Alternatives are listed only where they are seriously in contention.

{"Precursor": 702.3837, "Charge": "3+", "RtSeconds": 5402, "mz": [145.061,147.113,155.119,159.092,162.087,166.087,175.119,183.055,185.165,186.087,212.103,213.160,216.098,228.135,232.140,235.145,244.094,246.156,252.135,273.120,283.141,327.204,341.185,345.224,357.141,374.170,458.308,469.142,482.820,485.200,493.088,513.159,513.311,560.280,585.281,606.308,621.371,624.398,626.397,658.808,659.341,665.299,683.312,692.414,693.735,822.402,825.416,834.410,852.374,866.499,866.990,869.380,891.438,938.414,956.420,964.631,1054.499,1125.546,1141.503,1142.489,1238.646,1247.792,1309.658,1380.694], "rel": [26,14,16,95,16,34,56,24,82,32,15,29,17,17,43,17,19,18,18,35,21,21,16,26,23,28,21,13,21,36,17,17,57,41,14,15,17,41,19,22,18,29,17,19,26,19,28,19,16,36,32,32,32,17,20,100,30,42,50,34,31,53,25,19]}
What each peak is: 175.119 [y1 +R], 513.311 [y4 +PLQ], 626.397 [y5 +I], 964.631 [y8 +PLK], 482.820 [y8^2+], 1247.792 [y11 +PSV], 624.398 [y11^2+], 866.499 [y16^2+], 374.170 [b3 +SDK[Carbamyl]], 1141.503 [b11], 357.141 [b3-NH3], 273.120 [internal NAS], 283.141 [internal PNA], 485.200 [internal PNASD]
First choice: SDK[Carbamyl]PNASDPSVPLKIPLQR, 35%

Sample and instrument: The sample comes from Homo sapiens. Sample conditions: strain: SH-SY5Y; material: cells; genotype: stably expressing Tau minigene; treatment: Tau minigene pre-mRNA probe pull-down; extract: RNA antisense purification after UV crosslinking. The digesting enzyme was trypsin. These are HCD spectra acquired on Q Exactive HF.